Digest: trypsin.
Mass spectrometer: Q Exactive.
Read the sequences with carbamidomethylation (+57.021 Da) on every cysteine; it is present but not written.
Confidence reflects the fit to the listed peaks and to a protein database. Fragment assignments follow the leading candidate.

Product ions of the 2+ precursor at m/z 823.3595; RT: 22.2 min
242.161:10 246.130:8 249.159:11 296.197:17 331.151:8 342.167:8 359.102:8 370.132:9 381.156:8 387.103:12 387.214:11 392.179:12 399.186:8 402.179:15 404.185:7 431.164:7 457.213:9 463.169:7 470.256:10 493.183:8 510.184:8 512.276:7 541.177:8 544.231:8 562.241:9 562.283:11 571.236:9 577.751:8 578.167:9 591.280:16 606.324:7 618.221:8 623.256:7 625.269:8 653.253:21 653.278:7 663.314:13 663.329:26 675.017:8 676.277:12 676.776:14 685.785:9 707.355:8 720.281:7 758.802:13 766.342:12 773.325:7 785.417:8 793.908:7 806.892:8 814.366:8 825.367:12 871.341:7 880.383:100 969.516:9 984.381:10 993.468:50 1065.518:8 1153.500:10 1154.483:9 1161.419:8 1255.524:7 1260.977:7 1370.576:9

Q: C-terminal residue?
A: R, that is, arginine.

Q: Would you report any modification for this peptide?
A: No modifications to list.

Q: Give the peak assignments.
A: y4 562.28, y5 663.33, y7 880.38, y8 993.47, y9 1153.50, b3 392.18, b6 766.34, y11-H2O(2+) 676.28, y11-NH3(2+) 676.78, a2 249.16, parent-H2O(2+) 814.37

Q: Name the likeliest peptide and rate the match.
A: IYDTCIGCTQCVR - 0.99

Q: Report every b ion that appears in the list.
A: b3 and b6.